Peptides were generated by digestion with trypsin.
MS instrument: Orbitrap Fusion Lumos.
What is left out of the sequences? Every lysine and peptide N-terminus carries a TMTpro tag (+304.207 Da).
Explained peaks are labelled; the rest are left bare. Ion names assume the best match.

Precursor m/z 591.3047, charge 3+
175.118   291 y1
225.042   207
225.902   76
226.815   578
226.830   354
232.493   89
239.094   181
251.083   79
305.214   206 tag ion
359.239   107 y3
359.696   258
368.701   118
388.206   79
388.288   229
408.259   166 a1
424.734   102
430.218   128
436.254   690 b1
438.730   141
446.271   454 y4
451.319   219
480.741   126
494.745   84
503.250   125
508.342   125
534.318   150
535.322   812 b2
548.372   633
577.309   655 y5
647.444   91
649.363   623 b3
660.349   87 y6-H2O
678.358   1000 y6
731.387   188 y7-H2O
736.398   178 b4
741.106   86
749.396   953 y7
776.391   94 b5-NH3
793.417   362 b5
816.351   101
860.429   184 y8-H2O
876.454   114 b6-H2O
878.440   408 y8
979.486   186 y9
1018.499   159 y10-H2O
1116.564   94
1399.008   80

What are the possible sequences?
MVNSGTEATMSAIR
Est. probability: 99%
Lower-ranked matches: nothing close

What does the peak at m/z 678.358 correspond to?
You are looking at y6 at m/z 678.358, which corresponds to the last 6 residues (TMSAIR), charge 1+.

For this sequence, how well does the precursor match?
The deviation from the calculated m/z of 591.3049 is -0.4 ppm.